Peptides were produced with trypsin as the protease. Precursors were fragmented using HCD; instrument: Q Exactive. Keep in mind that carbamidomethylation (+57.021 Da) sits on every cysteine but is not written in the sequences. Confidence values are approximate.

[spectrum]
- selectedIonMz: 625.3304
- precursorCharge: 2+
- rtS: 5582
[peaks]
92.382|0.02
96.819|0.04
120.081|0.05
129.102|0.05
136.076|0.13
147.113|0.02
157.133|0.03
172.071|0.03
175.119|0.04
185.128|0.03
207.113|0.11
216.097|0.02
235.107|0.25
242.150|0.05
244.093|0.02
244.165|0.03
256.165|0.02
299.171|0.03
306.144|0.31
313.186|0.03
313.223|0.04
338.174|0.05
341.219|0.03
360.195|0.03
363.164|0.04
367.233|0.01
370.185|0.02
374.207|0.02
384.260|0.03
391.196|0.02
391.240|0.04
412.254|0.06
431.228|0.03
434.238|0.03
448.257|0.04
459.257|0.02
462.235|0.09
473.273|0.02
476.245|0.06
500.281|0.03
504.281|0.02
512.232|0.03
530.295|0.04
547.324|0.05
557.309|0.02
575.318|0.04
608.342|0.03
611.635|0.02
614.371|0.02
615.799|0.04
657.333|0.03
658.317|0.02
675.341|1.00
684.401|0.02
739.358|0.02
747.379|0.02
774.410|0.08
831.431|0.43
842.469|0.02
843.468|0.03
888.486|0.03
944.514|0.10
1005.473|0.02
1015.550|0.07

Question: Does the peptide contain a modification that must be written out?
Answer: No, there is none to report.

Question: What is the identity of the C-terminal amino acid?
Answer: Arginine (R).

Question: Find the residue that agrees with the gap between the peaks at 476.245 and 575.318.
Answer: The separation is 99.073, consistent with valine (V) at residue mass 99.068.

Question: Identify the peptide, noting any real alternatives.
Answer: {"YAALGVPTGSASR": "99%"}

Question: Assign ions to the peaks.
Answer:
mz,ion
136.08,Y immonium
157.13,internal AL-CO
175.12,y1
185.13,internal AL
207.11,a2
216.10,internal GSA
235.11,b2
242.15,internal ALG
256.17,internal AAL
306.14,b3
313.19,internal AALG
338.17,y7^2
341.22,internal ALGV
367.23,internal LGVP
448.26,a5
476.25,b5
547.32,a6
557.31,b6-H2O
575.32,b6
657.33,y7-H2O
658.32,y7-NH3
675.34,y7
774.41,y8
831.43,y9
944.51,y10
1015.55,y11

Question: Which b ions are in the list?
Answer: b2, b3, b5 and b6.